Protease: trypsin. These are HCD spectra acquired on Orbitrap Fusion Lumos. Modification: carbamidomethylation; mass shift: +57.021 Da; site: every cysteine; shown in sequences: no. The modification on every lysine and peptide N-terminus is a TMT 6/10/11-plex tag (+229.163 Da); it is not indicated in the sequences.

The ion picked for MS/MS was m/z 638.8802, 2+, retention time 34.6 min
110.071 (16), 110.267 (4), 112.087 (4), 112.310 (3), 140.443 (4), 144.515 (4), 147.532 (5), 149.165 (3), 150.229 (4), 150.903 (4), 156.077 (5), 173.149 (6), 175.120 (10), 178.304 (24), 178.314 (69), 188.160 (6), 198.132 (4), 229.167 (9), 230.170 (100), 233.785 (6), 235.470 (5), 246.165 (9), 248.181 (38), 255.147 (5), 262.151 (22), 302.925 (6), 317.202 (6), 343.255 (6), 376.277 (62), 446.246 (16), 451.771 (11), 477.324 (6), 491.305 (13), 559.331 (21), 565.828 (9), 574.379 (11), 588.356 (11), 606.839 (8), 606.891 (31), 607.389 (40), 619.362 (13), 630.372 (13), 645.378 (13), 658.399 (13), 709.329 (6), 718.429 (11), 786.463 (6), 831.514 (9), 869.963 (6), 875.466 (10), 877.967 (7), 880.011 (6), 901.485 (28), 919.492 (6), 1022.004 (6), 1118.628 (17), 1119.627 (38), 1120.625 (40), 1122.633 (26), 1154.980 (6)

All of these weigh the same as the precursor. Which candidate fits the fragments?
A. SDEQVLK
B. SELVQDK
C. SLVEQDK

B fits best.

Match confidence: 0.99
Fragment assignments: 230.170 cleaved tag; 317.202 b1; 376.277 y1; 446.246 b2; 491.305 y2; 559.331 b3; 619.362 y3; 630.372 precursor-NH3 2+; 658.399 b4; 718.429 y4; 786.463 b5; 831.514 y5; 901.485 b6